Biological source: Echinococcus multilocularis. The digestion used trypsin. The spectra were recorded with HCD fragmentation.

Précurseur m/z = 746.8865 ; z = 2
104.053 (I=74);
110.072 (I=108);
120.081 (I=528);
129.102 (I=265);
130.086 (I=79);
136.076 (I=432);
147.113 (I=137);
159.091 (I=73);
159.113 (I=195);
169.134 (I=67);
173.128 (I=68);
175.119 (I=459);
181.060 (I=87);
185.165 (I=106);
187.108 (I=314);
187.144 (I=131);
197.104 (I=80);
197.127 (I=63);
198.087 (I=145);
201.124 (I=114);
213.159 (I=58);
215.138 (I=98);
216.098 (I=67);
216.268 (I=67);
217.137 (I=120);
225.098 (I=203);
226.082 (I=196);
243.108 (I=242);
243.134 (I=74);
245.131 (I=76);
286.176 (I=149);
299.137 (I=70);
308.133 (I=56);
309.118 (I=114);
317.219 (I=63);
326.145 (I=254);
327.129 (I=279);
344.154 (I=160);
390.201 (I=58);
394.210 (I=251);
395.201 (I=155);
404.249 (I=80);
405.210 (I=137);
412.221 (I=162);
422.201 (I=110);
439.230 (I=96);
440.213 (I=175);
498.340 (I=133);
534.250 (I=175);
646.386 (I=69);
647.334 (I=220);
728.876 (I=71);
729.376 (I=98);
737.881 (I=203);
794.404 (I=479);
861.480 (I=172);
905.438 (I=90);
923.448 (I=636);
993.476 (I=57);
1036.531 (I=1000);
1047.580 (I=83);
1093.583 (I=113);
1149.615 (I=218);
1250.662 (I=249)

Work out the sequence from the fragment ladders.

Precursor m/z 746.8865, charge 2+, neutral mass 1491.758 Da.

Start at 19.018 (water plus a proton) and follow the y series from the C-terminus:
y1 175.119: +156.101 = R
y3 405.210: +230.091 = a gap (could be E + T, or M + V, in either order)
y4 534.250: +129.040 = E
y5 647.334: +113.084 = L/I
y6 794.404: +147.070 = F
y7 923.448: +129.044 = E
y8 1036.531: +113.083 = L/I
y9 1149.615: +113.084 = L/I
y10 1250.662: +101.047 = T
Mass difference, last y ion to MH+: 242.10 = a gap (could be N + Q, in either order)

b series, read from the N-terminus, beginning at a proton (1.007):
b2 243.108: +242.101 = a gap (could be N + Q, in either order)
b3 344.154: +101.046 = T

Reading, N- to C-terminus: [gap 242.101]TLLEFLE[gap 230.091]R (unresolved stretches are given as masses). Any L could be I.

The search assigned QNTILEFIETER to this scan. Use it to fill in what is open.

QN weighs 242.102, for the gap of 242.101.
TE weighs 230.090, for the gap of 230.091.
Calculated mass 1491.757 Da; observed 1491.758 Da.

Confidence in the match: 0.99
Ions assigned: 120.081 imm. F, 175.119 y1, 187.144 int. TI-CO, 197.127 int. TI-H2O, 198.087 int. NT-H2O, 215.138 int. TI, 216.098 int. NT, 225.098 b2-H2O, 226.082 b2-NH3, 243.108 b2, 243.134 int. LE, 326.145 b3-H2O, 327.129 b3-NH3, 344.154 b3, 390.201 int. LEF, 405.210 y3, 439.230 b4-H2O, 440.213 b4-NH3, 534.250 y4, 647.334 y5, 737.881 precursor-H2O^2+, 794.404 y6, 905.438 y7-H2O, 923.448 y7, 1036.531 y8, 1149.615 y9, 1250.662 y10